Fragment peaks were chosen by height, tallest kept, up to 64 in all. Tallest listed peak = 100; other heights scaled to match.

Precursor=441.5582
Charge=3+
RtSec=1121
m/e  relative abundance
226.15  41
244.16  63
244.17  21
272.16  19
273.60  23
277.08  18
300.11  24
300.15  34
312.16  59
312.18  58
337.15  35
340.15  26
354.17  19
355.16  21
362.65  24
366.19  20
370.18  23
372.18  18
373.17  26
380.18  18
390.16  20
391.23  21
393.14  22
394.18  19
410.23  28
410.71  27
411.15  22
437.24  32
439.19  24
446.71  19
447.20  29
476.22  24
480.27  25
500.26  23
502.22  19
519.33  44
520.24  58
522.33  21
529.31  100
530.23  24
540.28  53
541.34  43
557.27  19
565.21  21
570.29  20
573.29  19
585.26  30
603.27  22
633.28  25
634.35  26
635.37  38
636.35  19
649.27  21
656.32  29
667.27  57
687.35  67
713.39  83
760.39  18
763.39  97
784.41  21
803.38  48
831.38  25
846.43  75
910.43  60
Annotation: {"763.39": "y6", "846.43": "y7-CH4SO", "910.43": "y7", "519.33": "y4", "226.15": "y2-H2O", "300.15": "b3", "634.35": "y5", "391.23": "y3", "244.17": "y2", "446.71": "y7-H2O++", "272.16": "a3"}
Top hit: IADLM[+15.9949]EDKFPK
Certainty: 99%
Modifications: oxidation on M5
Calculated mass: 1321.6588 Da
Precursor mass error: -4.5 ppm
Explained intensity: 21%
Bonds covered: 7 of 10
Observed mass: 1321.653 Da
Stretches of unproven order: I1-D3, P10-K11

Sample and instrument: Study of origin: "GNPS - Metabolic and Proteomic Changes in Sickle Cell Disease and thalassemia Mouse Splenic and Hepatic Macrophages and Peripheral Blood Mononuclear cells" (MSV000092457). Sample species: Mus musculus. The peptides result from digestion with trypsin. Which instrument? timsTOF Pro 2.